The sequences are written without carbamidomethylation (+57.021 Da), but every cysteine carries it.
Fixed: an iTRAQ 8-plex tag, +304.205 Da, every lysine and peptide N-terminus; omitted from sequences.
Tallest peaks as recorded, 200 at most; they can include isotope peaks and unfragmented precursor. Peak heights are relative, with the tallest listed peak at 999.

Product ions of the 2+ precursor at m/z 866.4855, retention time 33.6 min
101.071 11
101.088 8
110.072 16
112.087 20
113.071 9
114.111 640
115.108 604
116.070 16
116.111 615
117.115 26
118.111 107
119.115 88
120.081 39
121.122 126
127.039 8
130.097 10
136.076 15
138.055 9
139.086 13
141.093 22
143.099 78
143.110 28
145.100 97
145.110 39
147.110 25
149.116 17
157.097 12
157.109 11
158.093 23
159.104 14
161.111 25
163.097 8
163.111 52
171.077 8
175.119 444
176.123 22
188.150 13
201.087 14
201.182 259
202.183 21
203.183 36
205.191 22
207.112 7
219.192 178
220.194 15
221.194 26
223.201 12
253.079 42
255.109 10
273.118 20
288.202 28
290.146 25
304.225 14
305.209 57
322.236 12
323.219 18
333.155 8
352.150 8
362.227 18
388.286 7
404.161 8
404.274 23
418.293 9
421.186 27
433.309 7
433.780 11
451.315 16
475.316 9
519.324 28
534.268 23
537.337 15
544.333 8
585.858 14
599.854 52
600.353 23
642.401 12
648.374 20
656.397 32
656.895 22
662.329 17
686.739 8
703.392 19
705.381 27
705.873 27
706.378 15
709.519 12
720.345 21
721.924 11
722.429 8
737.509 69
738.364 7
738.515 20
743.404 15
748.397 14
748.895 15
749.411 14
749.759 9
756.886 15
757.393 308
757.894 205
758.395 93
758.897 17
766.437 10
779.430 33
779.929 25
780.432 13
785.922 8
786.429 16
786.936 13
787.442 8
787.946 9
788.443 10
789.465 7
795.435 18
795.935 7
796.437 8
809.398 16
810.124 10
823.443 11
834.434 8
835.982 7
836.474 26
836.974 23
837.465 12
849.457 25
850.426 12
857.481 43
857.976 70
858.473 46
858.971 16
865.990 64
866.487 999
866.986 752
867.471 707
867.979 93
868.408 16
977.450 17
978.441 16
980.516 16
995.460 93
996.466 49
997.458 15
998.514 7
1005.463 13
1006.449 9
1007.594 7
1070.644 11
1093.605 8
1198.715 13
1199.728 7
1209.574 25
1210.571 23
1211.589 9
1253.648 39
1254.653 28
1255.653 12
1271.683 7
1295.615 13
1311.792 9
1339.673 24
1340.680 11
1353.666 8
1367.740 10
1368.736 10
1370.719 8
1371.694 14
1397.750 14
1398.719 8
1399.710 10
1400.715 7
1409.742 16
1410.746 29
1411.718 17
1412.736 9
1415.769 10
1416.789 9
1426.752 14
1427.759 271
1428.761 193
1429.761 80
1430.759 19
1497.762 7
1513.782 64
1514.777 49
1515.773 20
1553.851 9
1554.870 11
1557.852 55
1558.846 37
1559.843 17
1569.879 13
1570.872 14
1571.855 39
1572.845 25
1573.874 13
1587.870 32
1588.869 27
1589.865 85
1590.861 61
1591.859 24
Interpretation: KEGFQLMDR (confidence 90%); KEGFQIMDR (confidence 5%)
Theoretical neutral mass: 1730.9599 Da; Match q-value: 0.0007; Stretches of unproven order: E2-G3
Ion assignments under the best match: immonium Q (101.071), immonium R-NH3 (112.087), reporter (114.111), reporter (115.108), reporter (116.111), reporter (117.115), reporter (118.111), reporter (119.115), reporter (121.122), y1-H2O (157.109), y1-NH3 (158.093), y1 (175.119), y1 13C (176.123), y2-NH3 (273.118), y2 (290.146), int. GFQ (333.155), y3-NH3 (404.161), y3 (421.186), y4 (534.268), b5²⁺ (599.854), b5²⁺ 13C (600.353), b6²⁺ (656.397), b6²⁺ 13C (656.895), y5 (662.329), a1 (709.519), b7²⁺ (721.924), b7²⁺ 13C (722.429), b1 (737.509), b1 13C (738.515), b8²⁺ (779.430), b8²⁺ 13C (779.929), b8²⁺ 13C2 (780.432), y6 (809.398), parent-H2O²⁺ (857.481), parent-NH3²⁺ (857.976), parent-NH3²⁺ 13C (858.473), parent-NH3²⁺ 13C2 (858.971), parent²⁺ (866.487), parent²⁺ 13C (866.986), y8-H2O (977.450), y8-NH3 (978.441), y8 (995.460), y8 13C (996.466), b4 (1070.644), b6 (1311.792), b8 (1557.852), b8 13C (1558.846), b8 13C2 (1559.843)

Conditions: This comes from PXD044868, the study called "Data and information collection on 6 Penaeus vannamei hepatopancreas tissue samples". Organism of origin: Penaeus vannamei. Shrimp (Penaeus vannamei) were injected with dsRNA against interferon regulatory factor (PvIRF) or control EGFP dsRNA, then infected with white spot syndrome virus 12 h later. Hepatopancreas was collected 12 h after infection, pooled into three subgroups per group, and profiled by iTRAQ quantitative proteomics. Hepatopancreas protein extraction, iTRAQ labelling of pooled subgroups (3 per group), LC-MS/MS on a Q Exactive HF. Conditions of this sample: material: hepatopancreas; treatment: white spot syndrome virus infection; time: 12 h post infection. Proteolysis: trypsin. The experiment used Q Exactive HF as its mass spectrometer.